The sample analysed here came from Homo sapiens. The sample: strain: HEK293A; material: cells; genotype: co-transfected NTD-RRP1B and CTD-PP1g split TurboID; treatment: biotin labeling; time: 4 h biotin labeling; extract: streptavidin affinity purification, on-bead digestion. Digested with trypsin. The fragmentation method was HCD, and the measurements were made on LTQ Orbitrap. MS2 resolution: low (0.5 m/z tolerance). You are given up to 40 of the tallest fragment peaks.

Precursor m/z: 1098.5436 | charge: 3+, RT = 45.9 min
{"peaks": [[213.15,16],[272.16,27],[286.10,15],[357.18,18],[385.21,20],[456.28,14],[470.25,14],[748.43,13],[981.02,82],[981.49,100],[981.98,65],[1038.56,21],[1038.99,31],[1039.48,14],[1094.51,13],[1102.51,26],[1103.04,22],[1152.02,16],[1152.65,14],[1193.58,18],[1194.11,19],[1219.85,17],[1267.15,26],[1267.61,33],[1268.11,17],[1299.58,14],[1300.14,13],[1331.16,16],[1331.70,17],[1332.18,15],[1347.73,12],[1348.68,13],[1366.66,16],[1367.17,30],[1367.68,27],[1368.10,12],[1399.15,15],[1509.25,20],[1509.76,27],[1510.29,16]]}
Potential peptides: {"IVGDLAQFM[Oxidation]VQN[Deamidated]GLSRAEAEAQAEELSFPR": "40%"}
Observed mass: 3292.609 Da
Peak identities:
| m/z | ion |
|---|---|
| 272.16 | y2+ |
| 748.43 | y6+ |
| 1347.73 | y12+ |
| 981.02 | y18++ |
| 1038.99 | y19++ |
| 1102.51 | y20++ |
| 1152.02 | y21++ |
| 1299.58 | y23++ |
| 1399.15 | y25++ |
| 213.15 | b2+ |
| 385.21 | b4+ |
| 357.18 | a4+ |
| 470.25 | a5+ |
| 1348.68 | y12+ isotope |